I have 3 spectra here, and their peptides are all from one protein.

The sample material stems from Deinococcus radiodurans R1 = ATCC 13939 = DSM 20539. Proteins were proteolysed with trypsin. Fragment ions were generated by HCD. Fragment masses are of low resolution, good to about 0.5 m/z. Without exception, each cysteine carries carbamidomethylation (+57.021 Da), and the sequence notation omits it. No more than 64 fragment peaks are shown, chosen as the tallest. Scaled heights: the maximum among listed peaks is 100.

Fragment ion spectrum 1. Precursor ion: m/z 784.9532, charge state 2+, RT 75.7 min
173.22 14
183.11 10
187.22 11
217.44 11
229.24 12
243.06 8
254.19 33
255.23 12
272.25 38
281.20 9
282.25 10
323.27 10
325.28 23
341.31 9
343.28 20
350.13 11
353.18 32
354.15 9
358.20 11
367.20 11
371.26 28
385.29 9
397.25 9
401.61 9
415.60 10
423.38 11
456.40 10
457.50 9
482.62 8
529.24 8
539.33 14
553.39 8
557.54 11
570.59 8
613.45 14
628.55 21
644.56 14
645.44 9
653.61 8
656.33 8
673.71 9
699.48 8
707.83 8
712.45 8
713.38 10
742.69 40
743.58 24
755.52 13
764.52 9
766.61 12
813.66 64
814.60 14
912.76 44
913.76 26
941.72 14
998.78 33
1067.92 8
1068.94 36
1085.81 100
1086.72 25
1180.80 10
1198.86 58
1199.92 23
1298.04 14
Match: VATVLSGQTVIEVPR (0.99)
Ions assigned: b3-H2O or y2-H2O (254.19), y2 or b3 (272.25), a4 (343.28), y3 or b4 (371.26), a5 (456.40), b6-H2O (553.39), y5 (613.45), b7 (628.55), y6 (712.45), y7 (813.66), y7 13C (814.60), y8 (941.72), y9 (998.78), y10-H2O (1067.92), y10 (1085.81), y10 13C (1086.72), b12-H2O or y11-H2O (1180.80), y11 (1198.86), y11 13C (1199.92), y12 or b13 (1298.04)

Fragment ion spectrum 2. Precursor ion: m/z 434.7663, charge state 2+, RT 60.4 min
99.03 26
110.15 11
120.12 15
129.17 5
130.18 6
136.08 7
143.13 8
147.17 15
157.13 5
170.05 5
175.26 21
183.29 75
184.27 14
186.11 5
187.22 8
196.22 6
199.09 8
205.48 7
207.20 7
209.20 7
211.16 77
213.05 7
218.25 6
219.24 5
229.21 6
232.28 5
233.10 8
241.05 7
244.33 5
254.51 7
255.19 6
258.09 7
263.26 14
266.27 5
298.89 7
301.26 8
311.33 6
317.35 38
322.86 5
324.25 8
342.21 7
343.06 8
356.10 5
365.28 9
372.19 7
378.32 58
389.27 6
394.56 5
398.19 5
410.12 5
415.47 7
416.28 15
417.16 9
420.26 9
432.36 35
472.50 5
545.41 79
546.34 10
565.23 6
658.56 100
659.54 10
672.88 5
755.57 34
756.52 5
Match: LPLLDAAR (0.99)
Ions assigned: y1 (175.26), a2 (183.29), b2 (211.16), y2-NH3 (229.21), y3 (317.35), b3 (324.25), y7(2+) (378.32), y4 (432.36), y5 (545.41), y5 13C (546.34), y6 (658.56), y6 13C (659.54), y7 (755.57), y7 13C (756.52)

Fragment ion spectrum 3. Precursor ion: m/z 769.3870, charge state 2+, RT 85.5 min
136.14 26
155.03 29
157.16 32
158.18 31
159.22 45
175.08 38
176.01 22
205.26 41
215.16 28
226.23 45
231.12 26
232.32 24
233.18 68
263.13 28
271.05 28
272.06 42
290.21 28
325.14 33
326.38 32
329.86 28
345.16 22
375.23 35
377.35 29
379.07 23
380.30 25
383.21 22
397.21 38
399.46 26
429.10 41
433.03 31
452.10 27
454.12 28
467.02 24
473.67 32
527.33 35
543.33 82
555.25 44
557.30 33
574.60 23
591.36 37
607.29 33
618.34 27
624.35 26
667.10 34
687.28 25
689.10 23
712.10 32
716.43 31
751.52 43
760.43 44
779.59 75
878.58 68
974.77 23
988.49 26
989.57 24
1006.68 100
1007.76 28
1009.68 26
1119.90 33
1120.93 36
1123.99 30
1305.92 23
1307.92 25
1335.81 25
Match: TMGELQVGDYVIGR (0.99)
Ions assigned: imm. Y (136.14), y1-H2O (157.16), y1 (175.08), a2 (205.26), b2-H2O or y2-NH3 (215.16), b2 (233.18), b3 (290.21), y3 (345.16), y5 (607.29), prec-H2O(2+) (760.43), y7 (779.59), y8 (878.58), y9 (1006.68), y9 13C (1007.76), y10 (1119.90), y12 (1305.92), a13 (1335.81)

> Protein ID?
SNF2/Rad54 helicase-related protein (DR_1258, Q9RUX2).

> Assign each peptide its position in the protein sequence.
VATVLSGQTVIEVPR (424-438), LPLLDAAR (611-618), TMGELQVGDYVIGR (709-722).

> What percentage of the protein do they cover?
In residues: 37 of 916, or 4%.